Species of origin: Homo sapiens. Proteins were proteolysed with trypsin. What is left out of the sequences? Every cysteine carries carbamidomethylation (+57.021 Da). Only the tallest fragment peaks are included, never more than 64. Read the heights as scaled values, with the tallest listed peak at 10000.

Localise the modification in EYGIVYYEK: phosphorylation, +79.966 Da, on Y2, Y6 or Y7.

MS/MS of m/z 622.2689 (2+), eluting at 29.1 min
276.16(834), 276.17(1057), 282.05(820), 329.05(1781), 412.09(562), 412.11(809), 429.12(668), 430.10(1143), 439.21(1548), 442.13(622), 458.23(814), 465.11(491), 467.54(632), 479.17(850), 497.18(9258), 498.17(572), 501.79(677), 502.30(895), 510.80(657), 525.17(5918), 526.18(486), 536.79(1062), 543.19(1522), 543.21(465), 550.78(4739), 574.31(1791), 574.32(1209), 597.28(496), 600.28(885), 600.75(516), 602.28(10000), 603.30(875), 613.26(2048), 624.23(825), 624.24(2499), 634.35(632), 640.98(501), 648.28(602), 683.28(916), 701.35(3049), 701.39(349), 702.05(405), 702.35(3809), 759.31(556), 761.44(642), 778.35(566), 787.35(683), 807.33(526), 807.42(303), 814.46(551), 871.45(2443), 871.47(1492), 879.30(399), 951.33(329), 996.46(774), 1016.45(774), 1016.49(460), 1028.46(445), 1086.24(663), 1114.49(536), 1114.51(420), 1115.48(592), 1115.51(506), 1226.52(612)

A fit to y4 at 602.28, y5 at 701.35 and y7 at 871.45 is obtained with Y2 and not with Y6. The site that agrees with y4 at 602.28, y5 at 701.35 and y7 at 871.45 is Y2 and not Y7. Site: Y2. Peptide: EY(ph)GIVYYEK.

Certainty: 0.99
Interpreted peaks: {"b3-H2O": 412.09, "b3": 430.10, "y3": 439.21, "b4-H2O": 525.17, "b4": 543.19, "y4": 602.28, "parent-H2O 2+": 613.26, "b5-H2O": 624.24, "y5": 701.35, "y7": 871.45, "y8": 1114.49, "y8 isotope": 1115.48}